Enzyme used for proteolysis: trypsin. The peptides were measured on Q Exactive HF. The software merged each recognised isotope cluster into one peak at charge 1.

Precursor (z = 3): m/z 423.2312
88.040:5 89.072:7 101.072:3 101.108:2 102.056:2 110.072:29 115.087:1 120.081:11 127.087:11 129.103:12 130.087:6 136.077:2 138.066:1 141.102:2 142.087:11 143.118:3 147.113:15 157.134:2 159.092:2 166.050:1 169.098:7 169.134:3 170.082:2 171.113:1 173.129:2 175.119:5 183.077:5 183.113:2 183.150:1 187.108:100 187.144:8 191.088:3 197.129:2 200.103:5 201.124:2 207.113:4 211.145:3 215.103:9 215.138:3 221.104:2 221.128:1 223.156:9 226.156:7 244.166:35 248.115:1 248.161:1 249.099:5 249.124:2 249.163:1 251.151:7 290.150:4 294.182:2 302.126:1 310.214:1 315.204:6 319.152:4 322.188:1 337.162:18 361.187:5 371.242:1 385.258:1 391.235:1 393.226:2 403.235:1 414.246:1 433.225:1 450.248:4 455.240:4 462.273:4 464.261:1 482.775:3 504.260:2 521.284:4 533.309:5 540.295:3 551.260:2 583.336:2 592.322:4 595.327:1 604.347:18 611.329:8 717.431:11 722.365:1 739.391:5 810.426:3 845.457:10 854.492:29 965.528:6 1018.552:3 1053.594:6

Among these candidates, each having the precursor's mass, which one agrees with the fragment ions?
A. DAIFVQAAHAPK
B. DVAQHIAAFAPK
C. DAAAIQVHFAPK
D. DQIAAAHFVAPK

Answer: B
A count of matched b and y ions gives 3 for A, 11 for B, 4 for C and 3 for D.

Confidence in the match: confident, 99%
Annotation: 88.04 [a1]; 101.07 [immonium Q]; 101.11 [immonium K]; 110.07 [immonium H]; 120.08 [immonium F]; 129.10 [y1-H2O]; 130.09 [y1-NH3]; 141.10 [int AP-CO]; 143.12 [int VA-CO]; 147.11 [y1]; 169.10 [int AP]; 171.11 [int VA]; 187.11 [a2]; 200.10 [int AQ]; 215.10 [b2]; 223.16 [int HI-CO]; 226.16 [y2-H2O]; 244.17 [y2]; 251.15 [int HI]; 290.15 [int AAF]; 315.20 [y3]; 322.19 [int HIA]; 337.16 [int AQH]; 361.19 [int AAFA]; 393.23 [int HIAA]; 403.24 [int IAAF]; 450.25 [int AQHI]; 462.27 [y4]; 533.31 [y5]; 551.26 [b5]; 604.35 [y6]; 717.43 [y7]; 854.49 [y8]; 965.53 [y9-NH3]; 1053.59 [y10]